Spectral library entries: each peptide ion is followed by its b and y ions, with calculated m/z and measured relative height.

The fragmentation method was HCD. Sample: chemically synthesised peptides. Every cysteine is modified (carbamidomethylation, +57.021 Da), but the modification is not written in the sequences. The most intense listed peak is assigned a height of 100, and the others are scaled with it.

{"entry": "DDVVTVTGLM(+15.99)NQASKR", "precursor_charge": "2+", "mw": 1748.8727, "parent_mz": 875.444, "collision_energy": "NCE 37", "mz_array": [175.119, 231.061, 303.214, 330.130, 390.246, 429.198, 461.283, 510.766, 530.246, 561.290, 589.342, 661.348, 703.385, 710.882, 730.362, 850.420, 963.504, 1020.526, 1121.573, 1220.642, 1321.689, 1420.758], "intensity_array": [26.0, 50.0, 6.0, 100.0, 8.0, 17.0, 10.0, 3.0, 13.0, 7.0, 6.0, 2.0, 17.0, 1.0, 1.0, 8.0, 4.0, 19.0, 28.0, 9.0, 12.0, 2.0], "ann": ["y(1)", "b(2)", "y(2)", "b(3)", "y(3)", "b(4)", "y(4)", "y(9)++", "b(5)", "y(10)++", "y(5)", "y(12)++", "y(6)", "y(13)++", "b(7)", "y(7)", "y(8)", "y(9)", "y(10)", "y(11)", "y(12)", "y(13)"]}

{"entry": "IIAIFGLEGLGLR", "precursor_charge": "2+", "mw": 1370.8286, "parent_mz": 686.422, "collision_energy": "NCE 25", "mz_array": [175.119, 227.175, 288.203, 298.213, 345.224, 411.297, 458.309, 481.277, 515.330, 537.819, 558.365, 573.338, 615.386, 629.880, 644.373, 728.471, 757.457, 814.478, 857.513, 914.535, 961.547, 1027.619, 1074.631, 1145.668, 1258.752], "intensity_array": [2.0, 35.0, 2.0, 58.0, 8.0, 19.0, 2.0, 8.0, 16.0, 4.0, 8.0, 6.0, 6.0, 3.0, 16.0, 3.0, 9.0, 60.0, 3.0, 3.0, 100.0, 1.0, 25.0, 69.0, 2.0], "ann": ["y(1)", "b(2)", "y(2)", "b(3)", "y(3)", "b(4)", "y(4)", "y(9)++", "y(5)", "y(10)++", "b(5)", "y(11)++", "b(6)", "y(12)++", "y(6)", "b(7)", "y(7)", "y(8)", "b(8)", "b(9)", "y(9)", "b(10)", "y(10)", "y(11)", "y(12)"]}

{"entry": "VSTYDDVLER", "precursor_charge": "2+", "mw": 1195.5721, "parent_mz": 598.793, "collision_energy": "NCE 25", "mz_array": [175.119, 187.108, 288.155, 304.162, 417.246, 451.219, 455.219, 505.743, 516.314, 549.259, 566.246, 631.341, 681.273, 746.368, 909.431, 1010.479, 1097.511], "intensity_array": [10.0, 41.0, 7.0, 13.0, 25.0, 2.0, 15.0, 42.0, 18.0, 16.0, 4.0, 32.0, 3.0, 100.0, 86.0, 91.0, 55.0], "ann": ["y(1)", "b(2)", "b(3)", "y(2)", "y(3)", "b(4)", "y(7)++", "y(8)++", "y(4)", "y(9)++", "b(5)", "y(5)", "b(6)", "y(6)", "y(7)", "y(8)", "y(9)"]}

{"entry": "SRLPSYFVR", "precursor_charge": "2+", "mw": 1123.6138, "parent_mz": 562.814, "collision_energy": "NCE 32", "mz_array": [175.119, 244.140, 274.187, 352.690, 357.224, 384.706, 421.256, 426.224, 441.248, 475.758, 519.298, 541.309, 584.319, 671.351, 704.373, 768.404, 851.441, 881.488, 950.509], "intensity_array": [56.0, 26.0, 3.0, 2.0, 10.0, 17.0, 4.0, 5.0, 6.0, 1.0, 5.0, 7.0, 5.0, 13.0, 33.0, 100.0, 41.0, 52.0, 22.0], "ann": ["y(1)", "b(2)", "y(2)", "b(6)++", "b(3)", "y(6)++", "y(3)", "b(7)++", "y(7)++", "b(8)++", "y(8)++", "b(5)", "y(4)", "y(5)", "b(6)", "y(6)", "b(7)", "y(7)", "b(8)"]}

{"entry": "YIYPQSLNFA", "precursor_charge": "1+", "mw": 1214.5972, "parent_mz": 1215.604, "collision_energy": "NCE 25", "mz_array": [277.155, 440.218, 551.282, 665.329, 752.361, 776.394, 865.445, 939.457, 979.488, 1126.557], "intensity_array": [2.0, 3.0, 2.0, 6.0, 8.0, 100.0, 15.0, 38.0, 9.0, 15.0], "ann": ["b(2)", "b(3)", "y(5)", "b(5)", "b(6)", "y(7)", "b(7)", "y(8)", "b(8)", "b(9)"]}